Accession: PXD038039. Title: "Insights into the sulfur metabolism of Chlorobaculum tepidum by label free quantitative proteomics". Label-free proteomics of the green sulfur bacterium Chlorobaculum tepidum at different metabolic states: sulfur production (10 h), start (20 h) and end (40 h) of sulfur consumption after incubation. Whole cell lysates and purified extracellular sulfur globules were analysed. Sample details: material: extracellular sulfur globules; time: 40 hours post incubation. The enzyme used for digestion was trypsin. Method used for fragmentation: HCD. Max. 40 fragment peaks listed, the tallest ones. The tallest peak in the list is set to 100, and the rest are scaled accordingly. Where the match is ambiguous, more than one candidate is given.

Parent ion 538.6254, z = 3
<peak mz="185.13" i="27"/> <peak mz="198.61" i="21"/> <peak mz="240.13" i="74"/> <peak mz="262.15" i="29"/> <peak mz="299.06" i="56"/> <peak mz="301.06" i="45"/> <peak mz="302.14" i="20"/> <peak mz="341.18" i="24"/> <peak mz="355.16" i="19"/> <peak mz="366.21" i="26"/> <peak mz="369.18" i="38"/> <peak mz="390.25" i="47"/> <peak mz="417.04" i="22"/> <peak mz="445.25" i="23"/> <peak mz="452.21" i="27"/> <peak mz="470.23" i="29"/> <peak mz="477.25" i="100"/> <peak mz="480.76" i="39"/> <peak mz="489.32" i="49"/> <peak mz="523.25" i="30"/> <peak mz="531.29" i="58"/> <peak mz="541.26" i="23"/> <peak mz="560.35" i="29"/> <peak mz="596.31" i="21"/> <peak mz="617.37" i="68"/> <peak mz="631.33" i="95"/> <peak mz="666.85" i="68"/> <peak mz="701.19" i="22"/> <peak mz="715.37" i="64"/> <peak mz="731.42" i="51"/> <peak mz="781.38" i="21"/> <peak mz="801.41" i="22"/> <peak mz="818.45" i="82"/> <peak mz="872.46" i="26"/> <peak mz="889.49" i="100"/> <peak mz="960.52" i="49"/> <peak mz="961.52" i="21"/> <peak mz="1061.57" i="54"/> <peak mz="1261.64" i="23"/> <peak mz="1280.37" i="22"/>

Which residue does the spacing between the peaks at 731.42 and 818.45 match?
The two peaks differ by 87.03; this matches serine (S), residue mass 87.03.

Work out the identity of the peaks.
- y(2) +SR, 262.15
- y(3) +K, 390.25
- y(4) +V, 489.32
- y(5) +A, 560.35
- y(6) +G, 617.37
- y(7) +N, 731.42
- y(7)^2, 366.21
- y(8) +S, 818.45
- y(9) +A, 889.49
- y(9)^2, 445.25
- y(10) +A, 960.52
- y(10)^2, 480.76
- y(11) +T, 1061.57
- y(11)^2, 531.29
- y(13) +AE, 1261.64
- y(13)^2, 631.33
- y(14)^2 +A, 666.85
- y(15)^2 +P, 715.37
- y(15)^3, 477.25
- b(2) +IA, 185.13
- y(8)-NH3, 801.41
- y(9)-NH3, 872.46
- int APA, 240.13
- int AET, 302.14
- int PAAE, 369.18
- int PAAET, 470.23
- int PAAETA, 541.26

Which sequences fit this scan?
IAPAAETAASNGAVKSR (99%)